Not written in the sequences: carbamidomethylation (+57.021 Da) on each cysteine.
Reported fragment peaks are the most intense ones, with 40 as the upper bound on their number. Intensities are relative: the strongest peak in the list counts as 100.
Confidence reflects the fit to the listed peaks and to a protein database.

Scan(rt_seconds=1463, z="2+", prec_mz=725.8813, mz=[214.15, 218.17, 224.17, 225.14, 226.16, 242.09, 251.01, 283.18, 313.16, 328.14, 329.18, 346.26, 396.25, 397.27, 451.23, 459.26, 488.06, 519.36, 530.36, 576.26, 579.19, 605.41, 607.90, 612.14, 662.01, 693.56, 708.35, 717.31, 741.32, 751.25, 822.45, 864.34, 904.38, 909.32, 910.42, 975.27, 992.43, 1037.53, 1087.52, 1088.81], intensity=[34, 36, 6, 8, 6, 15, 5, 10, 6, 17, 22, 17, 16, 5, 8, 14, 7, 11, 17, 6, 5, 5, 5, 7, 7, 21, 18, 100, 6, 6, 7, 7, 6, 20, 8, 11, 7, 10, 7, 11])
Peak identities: 218.17 y2, 214.15 a2, 329.18 y3-17, 693.56 y6, 909.32 y8, 328.14 y3-18, 530.36 y5, 346.26 y3, 396.25 b4-18, 242.09 b2, 459.26 y4, 519.36 y9^2, 1037.53 y9, 225.14 b2-17, 910.42 y8 13C, 992.43 b9, 822.45 y7, 1087.52 b10-18, 662.01 y12^2, 224.17 b2-18, 904.38 b8-17, 741.32 b7-17, 605.41 y11^2
Likeliest peptide: QLGDKSEYALQAK [0.99]
Calculated monoisotopic mass: 1449.7464 Da
Intensity explained: 59%
Cleavages seen: 10 of 12
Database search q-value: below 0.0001
Protein: Bifunctional protein GlmU (glmU, A0A6M4JBW5)
Location: 63-75
Precursor neutral mass: 1449.748 Da

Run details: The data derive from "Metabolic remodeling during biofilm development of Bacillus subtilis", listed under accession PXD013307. The origin of the sample is Bacillus subtilis subsp. subtilis NCIB 3610 = ATCC 6051 = DSM 10. Experimental condition: strain: NCIB 3610; material: pellicle biofilm cells; time: 32 h. The enzyme used for digestion was trypsin. For these spectra the fragmentation method was HCD. Fragment m/z values are accurate only to about 0.5.